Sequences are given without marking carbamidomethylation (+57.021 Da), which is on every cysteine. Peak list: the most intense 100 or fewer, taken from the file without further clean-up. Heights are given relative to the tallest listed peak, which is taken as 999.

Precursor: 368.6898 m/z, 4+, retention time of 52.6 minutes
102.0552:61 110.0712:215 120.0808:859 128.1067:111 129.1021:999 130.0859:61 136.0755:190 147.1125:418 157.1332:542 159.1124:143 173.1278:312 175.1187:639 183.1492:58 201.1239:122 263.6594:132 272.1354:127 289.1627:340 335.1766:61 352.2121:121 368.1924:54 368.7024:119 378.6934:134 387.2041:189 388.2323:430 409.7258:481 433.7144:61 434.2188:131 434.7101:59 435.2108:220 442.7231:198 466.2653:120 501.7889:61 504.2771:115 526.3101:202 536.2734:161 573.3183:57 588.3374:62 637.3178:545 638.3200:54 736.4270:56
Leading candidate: FRLHDSQEAVNR, firm
Mods: none
Calculated monoisotopic mass: 1470.7328 Da
Intensity explained: 35%
Cleavages seen: 6 of 11
Species: Pseudomonas putida
Stretches of unproven order: F1-D5, E8-A9
What each peak is: 120.0808 = imm F | 175.1187 = y1 | 388.2323 = y3 | 289.1627 = y2 | 110.0712 = imm H | 442.7231 = b7^2 | 378.6934 = b6^2 | 272.1354 = y2-17 | 102.0552 = imm E | 433.7144 = b7-18^2 | 335.1766 = b5^2

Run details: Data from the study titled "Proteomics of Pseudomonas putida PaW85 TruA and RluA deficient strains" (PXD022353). Origin (species): Pseudomonas putida KT2440. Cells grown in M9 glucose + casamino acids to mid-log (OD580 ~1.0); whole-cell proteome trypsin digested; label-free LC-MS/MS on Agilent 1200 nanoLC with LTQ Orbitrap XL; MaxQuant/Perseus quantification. Recorded for this sample: strain: PaW85 (KT2440 isogenic); material: whole cells; genotype: truA deletion; medium: M9 glucose + casamino acids; time: mid-log phase. Digestion was done with trypsin. Tandem mass spectra were obtained on LTQ Orbitrap XL.